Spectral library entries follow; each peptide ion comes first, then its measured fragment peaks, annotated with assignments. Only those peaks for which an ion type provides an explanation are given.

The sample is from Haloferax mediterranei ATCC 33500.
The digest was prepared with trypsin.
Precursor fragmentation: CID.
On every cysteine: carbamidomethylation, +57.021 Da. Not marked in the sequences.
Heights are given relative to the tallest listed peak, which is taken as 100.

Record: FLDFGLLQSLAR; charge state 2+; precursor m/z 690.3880
* [86.096,96] <L/I immonium>
* [120.080,84] <F immonium>
* [233.164,100] <a2>
* [376.186,24] <b3>
* [446.273,28] <y4>
* [574.329,59] <y5>
* [681.376,27] <precursor-H2O(2+)>
* [687.413,73] <y6>
* [800.503,22] <y7>
* [857.510,60] <y8>
* [1004.573,43] <y9>
* [1119.609,76] <y10>
Estimated probability: 99%

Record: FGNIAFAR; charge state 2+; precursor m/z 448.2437
* [86.096,65] <L/I immonium>
* [120.080,100] <F immonium>
* [177.100,17] <a2>
* [205.098,38] <b2>
* [319.139,71] <b3>
* [337.686,10] <y6-NH3(2+)>
* [393.227,17] <y3>
* [404.226,18] <a4>
* [432.226,8] <b4>
* [439.731,17] <precursor-NH3(2+)>
* [464.260,86] <y4>
* [577.342,12] <y5>
* [691.382,25] <y6>
* [748.410,34] <y7>
Estimated probability: 99%

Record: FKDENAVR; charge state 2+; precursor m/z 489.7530
* [84.080,10] <K-NH3 immonium>
* [120.080,7] <F immonium>
* [175.117,25] <y1>
* [259.142,6] <b2-NH3>
* [276.170,47] <b2>
* [359.117,24] <internal DEN>
* [391.199,19] <b3>
* [416.222,18] <y7(2+)>
* [459.267,24] <y4>
* [588.302,11] <y5>
* [703.337,100] <y6>
* [804.393,6] <b7>
* [831.424,7] <y7>
Estimated probability: 99%